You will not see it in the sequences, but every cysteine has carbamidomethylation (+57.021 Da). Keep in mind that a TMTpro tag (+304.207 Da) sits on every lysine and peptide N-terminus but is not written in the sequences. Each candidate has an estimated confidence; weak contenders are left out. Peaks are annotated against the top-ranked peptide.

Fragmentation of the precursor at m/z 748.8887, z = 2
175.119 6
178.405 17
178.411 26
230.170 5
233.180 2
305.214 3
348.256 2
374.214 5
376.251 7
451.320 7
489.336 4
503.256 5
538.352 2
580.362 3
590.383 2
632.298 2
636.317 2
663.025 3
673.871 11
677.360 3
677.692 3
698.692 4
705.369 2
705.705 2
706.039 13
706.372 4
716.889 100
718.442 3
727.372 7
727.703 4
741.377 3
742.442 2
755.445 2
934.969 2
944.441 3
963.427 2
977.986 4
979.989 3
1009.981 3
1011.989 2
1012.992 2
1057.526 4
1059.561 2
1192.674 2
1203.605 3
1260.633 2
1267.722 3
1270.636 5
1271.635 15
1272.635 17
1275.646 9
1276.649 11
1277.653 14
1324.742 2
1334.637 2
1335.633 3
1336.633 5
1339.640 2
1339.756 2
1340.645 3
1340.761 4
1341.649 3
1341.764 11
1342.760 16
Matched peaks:
175.119  y1
374.214  y3
503.256  y4
632.298  y5
376.251  b1
489.336  b2
590.383  b3
718.442  b4
944.441  y8-CH4SO
1057.526  y9-CH4SO
1059.561  b7-CH4SO
348.256  a1
716.889  parent-CH4SO^2+
305.214  tag ion
ID: ALTQM(ox)EEAQR
Estimated confidence: 90%
Runners-up: -
Modifications: oxidation on M5 | Formula: C55[13C]7H106N16[15N]2O22S | Calculated monoisotopic mass: 1495.7625 Da | Precursor mass error: +0.2 ppm | Cleavages seen: 8 of 9 | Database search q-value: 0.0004 | From protein: Outer kinetochore KNL1 complex subunit ZWINT (ZWINT, O95229) | Protein's organism: Homo sapiens | Observed mass: 1495.763 Da

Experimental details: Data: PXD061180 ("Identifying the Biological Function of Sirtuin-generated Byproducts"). The biological material was derived from Homo sapiens. Experimental condition: strain: HCT116; material: cell lysate; extract: soluble fraction after 48-58 °C heat gradient; multiplexed treatments: water control, O-acetyl-ADP-ribose, ADP-ribose, nicotinamide, NAD, AMP (1 mM each). The proteins underwent trypsin digestion. Instrument used: Orbitrap Fusion Lumos. Fragmentation used: HCD.